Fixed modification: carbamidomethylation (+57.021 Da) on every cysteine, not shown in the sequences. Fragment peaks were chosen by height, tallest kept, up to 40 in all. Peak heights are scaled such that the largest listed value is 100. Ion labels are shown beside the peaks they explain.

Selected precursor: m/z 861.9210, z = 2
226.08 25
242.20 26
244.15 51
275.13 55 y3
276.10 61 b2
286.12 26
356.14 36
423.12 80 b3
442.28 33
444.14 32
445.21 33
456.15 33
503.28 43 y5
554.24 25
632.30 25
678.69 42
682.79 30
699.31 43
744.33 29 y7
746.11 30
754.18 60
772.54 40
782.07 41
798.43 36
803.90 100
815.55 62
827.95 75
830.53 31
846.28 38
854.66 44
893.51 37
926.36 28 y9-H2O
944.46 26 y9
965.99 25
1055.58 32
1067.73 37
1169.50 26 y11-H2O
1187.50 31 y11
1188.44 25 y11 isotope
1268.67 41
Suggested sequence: M[Oxidation]QFIDQAEIQVEAGK - near certain
Mods: oxidation on M1
Elemental formula: C74H119N19O26S
Mass error: -1.2 ppm
Explained intensity: 25%
Protein: GTPase Obg (obg, Q10XA1)
Order taken from the database: M1-Q2, D5-Q6, A7-E8, I9-Q10, V11-E12, A13-K15

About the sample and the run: Source organism: Trichodesmium erythraeum IMS101. Sample conditions: strain: IMS101. Digest: trypsin. The data come from Orbitrap Fusion. Fragment tolerance: 0.5 m/z.